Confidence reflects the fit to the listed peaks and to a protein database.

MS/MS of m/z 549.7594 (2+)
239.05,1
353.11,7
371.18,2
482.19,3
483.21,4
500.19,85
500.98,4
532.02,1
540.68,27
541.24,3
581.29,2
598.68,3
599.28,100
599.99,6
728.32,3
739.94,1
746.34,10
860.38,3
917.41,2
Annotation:
239.05: y2
599.28: y5
371.18: b4
746.34: b7
860.38: b8
917.41: b9
500.19: y4 or b5
540.68: parent-H2O^2+
Sequence: AGELEVFNGY - 99%
Modifications: none | Precursor mass error: +1.2 ppm | Cleavages seen: 5 of 9 | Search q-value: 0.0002 | From protein: Inter-alpha-trypsin inhibitor heavy chain H2 (ITIH2, P19823) | Position in protein: 285-294 | Neutral mass: 1097.504 Da | Peptide ends: one end was not made by the enzyme | Order not shown by the fragments: A1-L4, V6-F7

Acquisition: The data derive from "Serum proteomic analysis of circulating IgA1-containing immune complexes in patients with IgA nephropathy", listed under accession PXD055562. This sample is of Homo sapiens origin. Experimental condition: material: blood serum; extract: monomeric IgA1 fraction. Proteolytic enzyme: trypsin. For these measurements the instrument was LTQ Orbitrap Velos. Fragments were measured at unit resolution, so match them within 0.5 m/z.